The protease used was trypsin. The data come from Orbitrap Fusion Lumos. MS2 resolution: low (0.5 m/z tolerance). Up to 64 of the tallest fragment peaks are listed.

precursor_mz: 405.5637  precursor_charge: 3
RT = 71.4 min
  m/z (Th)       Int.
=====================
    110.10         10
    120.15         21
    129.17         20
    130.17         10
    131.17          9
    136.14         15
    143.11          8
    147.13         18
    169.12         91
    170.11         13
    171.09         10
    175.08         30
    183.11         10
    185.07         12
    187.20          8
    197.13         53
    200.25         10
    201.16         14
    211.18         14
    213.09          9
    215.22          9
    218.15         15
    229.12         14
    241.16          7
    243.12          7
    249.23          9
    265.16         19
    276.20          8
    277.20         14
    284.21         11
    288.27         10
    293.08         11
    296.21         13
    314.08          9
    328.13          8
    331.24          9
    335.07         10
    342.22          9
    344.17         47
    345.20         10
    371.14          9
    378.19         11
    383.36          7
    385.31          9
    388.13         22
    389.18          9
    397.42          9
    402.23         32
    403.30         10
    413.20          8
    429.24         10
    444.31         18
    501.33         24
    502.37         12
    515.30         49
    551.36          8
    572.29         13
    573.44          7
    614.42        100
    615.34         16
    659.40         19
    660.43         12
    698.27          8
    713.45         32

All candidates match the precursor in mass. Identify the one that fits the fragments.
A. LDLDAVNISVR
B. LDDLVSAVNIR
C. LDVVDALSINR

Choice B, LDDLVSAVNIR. Count of matched b and y ions: 5 for A, 10 for B and 7 for C.

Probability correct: 99%
Matched peaks: 175.08 = y1 | 288.27 = y2 | 402.23 = y3 | 501.33 = y4 | 572.29 = y5 | 659.40 = y6 | 551.36 = y10^2 | 229.12 = b2 | 344.17 = b3 | 201.16 = a2 | 429.24 = a4 | 403.30 = y3+i